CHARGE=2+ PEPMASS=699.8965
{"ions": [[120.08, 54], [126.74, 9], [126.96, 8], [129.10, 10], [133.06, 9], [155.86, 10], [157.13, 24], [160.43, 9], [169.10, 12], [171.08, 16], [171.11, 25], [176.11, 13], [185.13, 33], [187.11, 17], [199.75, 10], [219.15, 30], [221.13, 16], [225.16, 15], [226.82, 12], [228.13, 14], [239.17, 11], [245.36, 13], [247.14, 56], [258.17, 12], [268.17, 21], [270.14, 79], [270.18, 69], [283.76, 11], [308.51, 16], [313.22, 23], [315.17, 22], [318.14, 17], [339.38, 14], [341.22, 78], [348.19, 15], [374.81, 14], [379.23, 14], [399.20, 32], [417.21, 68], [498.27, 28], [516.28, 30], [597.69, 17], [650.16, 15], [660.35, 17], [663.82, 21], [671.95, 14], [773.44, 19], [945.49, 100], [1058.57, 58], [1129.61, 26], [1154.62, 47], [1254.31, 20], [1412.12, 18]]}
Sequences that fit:
#1 LGVAIGDIVEVEGK 0.90
Chemical formula: C62H107N15O21
Error: +1.3 ppm
From protein: AAA family ATPase (THSYN_11765, A0A2K8U7N7)
Location: 34-47
Organism: Candidatus Thiodictyon
Neutral mass: 1397.778 Da
Residues the ladder does not order: L1-G2, G6-D7, V9-K14
Peaks accounted for:
| m/z | ion |
|---|---|
| 129.10 | y1-H2O |
| 171.11 | b2 |
| 187.11 | y2-NH3 |
| 228.13 | int(GVA) |
| 270.18 | b3 |
| 313.22 | a4 |
| 315.17 | y3-H2O |
| 341.22 | b4 |
| 660.35 | y6 |
| 773.44 | y7 |
| 945.49 | y9 |
| 1058.57 | y10 |
| 1129.61 | y11 |

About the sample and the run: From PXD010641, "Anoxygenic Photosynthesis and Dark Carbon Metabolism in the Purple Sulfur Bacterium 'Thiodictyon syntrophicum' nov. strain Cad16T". The sample originates from Candidatus Thiodictyon syntrophicum str. Cad16. Recorded for this sample: strain: Cad16T; genome: GCA_002813775.1; material: cells from in situ dialysis bag culture; medium: autotrophic Pfennig's medium II; setting: Lake Cadagno chemocline, in situ. Peptides were generated by digestion with trypsin. Acquisition: HCD on Q Exactive.